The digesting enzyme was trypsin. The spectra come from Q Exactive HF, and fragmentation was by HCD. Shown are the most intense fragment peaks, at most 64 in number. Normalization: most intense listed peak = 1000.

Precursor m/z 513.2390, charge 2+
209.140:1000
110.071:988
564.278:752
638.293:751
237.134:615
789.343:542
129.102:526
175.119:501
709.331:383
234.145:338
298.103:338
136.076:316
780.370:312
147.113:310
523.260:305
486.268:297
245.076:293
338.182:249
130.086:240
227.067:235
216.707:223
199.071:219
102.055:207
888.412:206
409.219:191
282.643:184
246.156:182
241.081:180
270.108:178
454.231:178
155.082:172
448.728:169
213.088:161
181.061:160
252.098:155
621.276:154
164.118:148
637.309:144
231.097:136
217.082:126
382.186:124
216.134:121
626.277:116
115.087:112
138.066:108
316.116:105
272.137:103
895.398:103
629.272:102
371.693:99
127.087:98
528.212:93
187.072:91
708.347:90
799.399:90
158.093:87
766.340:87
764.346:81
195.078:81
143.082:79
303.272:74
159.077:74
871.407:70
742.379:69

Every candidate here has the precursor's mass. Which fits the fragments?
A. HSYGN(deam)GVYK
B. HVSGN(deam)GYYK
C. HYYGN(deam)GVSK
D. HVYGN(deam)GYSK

Option D.

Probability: 98%
Peaks accounted for: 110.07: immonium H; 129.10: y1-H2O; 130.09: y1-NH3; 136.08: immonium Y; 147.11: y1; 209.14: a2; 216.13: y2-H2O; 234.15: y2; 237.13: b2; 382.19: b3-H2O; 454.23: y4; 626.28: y6; 629.27: b6; 789.34: y7; 888.41: y8